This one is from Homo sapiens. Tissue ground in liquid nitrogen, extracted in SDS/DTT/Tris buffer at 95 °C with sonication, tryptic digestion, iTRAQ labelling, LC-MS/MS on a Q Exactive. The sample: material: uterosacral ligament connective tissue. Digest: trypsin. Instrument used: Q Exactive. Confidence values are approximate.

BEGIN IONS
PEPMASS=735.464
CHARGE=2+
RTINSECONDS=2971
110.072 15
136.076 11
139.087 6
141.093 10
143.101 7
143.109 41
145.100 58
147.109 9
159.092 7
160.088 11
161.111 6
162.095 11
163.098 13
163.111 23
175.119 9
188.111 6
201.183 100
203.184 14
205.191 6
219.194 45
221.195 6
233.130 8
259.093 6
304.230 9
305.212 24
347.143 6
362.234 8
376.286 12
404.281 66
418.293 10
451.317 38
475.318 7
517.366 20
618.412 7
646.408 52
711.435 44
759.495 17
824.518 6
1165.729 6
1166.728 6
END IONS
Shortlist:
- [iTRAQ8plex]-VLEIPYK[iTRAQ8plex], probability 0.98
Modified residues: an iTRAQ 8-plex tag on the N-terminus and an iTRAQ 8-plex tag on K7 | Formula: C56[13C]14H116N14[15N]2O17 | Calculated mass: 1468.9115 Da | Share of listed intensity explained: 39% | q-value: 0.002 | Precursor neutral mass: 1468.913 Da | Order taken from the database: P5-Y6
Interpreted peaks:
m/z 136.08: immonium Y
m/z 305.21: intact tag
m/z 376.29: a1
m/z 404.28: b1
m/z 451.32: y1
m/z 517.37: b2
m/z 618.41: a3
m/z 646.41: b3
m/z 711.44: y3
m/z 759.50: b4
m/z 824.52: y4